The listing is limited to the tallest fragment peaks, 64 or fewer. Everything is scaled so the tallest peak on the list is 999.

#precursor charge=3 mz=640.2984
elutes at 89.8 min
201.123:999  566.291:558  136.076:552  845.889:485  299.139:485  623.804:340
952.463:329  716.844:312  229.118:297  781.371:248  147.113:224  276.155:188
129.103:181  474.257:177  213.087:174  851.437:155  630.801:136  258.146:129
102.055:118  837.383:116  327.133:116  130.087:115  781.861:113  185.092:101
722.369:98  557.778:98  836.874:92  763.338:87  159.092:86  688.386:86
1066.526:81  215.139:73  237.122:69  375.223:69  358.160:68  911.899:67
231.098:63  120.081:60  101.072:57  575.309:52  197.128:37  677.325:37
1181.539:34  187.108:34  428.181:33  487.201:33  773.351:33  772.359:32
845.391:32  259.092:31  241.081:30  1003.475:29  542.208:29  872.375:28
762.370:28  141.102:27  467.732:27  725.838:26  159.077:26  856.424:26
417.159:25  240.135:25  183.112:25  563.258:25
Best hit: DLEEWN[+0.9840]QRQSEQVEK
How sure: 90%
Modified residues: deamidation on N6
Chemical formula: C80H123N23O32
Calculated monoisotopic mass: 1917.8704 Da
Error: +1.5 ppm
Protein match: Clathrin light chain B (CLTB, P09497)
Organism: Homo sapiens
Neutral mass: 1917.873 Da
Residues the ladder does not order: D1-L2, Q7-Q12
Fragment assignments:
147.113	y_1
276.155	y_2
375.223	y_3
566.291	y_9++
623.804	y_10++
716.844	y_11++
781.371	y_12++
845.889	y_13++
229.118	b_2
358.160	b_3
487.201	b_4
129.103	y_1-H2O
130.087	y_1-NH3
258.146	y_2-H2O
557.778	y_9-NH3++
772.359	y_12-H2O++
836.874	y_13-H2O++
201.123	a_2
231.098	internal-EE-CO
241.081	internal-EE-H2O
259.092	internal-EE
101.072	immonium Q
102.055	immonium E
159.092	immonium W

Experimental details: Organism(s): Homo sapiens. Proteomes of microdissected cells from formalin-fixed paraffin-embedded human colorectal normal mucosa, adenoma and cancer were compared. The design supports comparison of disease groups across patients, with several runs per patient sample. Recorded for this sample: material: colorectal tissue, microdissected cells (FFPE); clinical group: cancer. Proteins were subjected to digestion with trypsin. Fragment ions were generated by HCD.